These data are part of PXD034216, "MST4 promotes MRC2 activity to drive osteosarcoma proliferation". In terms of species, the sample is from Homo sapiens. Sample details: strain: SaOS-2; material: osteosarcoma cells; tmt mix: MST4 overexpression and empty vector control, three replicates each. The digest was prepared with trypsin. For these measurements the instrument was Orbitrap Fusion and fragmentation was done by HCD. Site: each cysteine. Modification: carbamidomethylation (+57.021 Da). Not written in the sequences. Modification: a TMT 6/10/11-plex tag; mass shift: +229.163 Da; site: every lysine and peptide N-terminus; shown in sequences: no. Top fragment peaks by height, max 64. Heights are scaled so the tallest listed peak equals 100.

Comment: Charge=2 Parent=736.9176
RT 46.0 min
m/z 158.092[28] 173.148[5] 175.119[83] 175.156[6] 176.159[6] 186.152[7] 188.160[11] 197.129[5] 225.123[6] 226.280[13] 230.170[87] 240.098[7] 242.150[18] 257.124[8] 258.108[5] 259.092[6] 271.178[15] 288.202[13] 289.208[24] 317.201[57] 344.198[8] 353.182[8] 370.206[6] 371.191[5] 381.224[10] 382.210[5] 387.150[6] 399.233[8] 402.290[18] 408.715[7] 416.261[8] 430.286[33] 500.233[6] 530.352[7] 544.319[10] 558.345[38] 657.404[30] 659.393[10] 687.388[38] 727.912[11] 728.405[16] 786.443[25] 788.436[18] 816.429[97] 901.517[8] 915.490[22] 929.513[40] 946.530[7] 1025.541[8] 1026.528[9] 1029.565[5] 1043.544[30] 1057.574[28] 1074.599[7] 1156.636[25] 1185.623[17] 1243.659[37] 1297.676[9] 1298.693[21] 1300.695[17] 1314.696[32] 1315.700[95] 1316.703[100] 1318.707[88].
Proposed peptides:
#1 SIQEELQQLR - confident, 99%
Mods: only the fixed ones
Theoretical neutral mass: 1471.8197 Da
Mass error: +0.6 ppm
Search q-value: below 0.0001
Species: Homo sapiens
Neutral mass: 1471.821 Da
Assignments: 158.092: y1-NH3, 175.119: y1, 230.170: whole tag, 240.098: QE-H2O internal, 242.150: IQ internal, 257.124: QQ internal, 258.108: QE internal, 259.092: EE internal, 271.178: y2-NH3, 288.202: y2, 289.208: a1, 317.201: b1, 353.182: IQE-H2O internal, 370.206: LQQ internal, 371.191: IQE internal, 387.150: QEE internal, 399.233: y3-NH3, 402.290: a2, 416.261: y3, 430.286: b2, 500.233: IQEE internal, 530.352: a3, 544.319: y4, 558.345: b3, 657.404: y5, 659.393: a4, 687.388: b4, 727.912: precursor-H2O 2+, 728.405: precursor-NH3 2+, 786.443: y6, 788.436: a5, 816.429: b5, 901.517: a6, 915.490: y7, 929.513: b6, 1025.541: y8-H2O, 1026.528: y8-NH3, 1043.544: y8, 1057.574: b7, 1156.636: y9, 1185.623: b8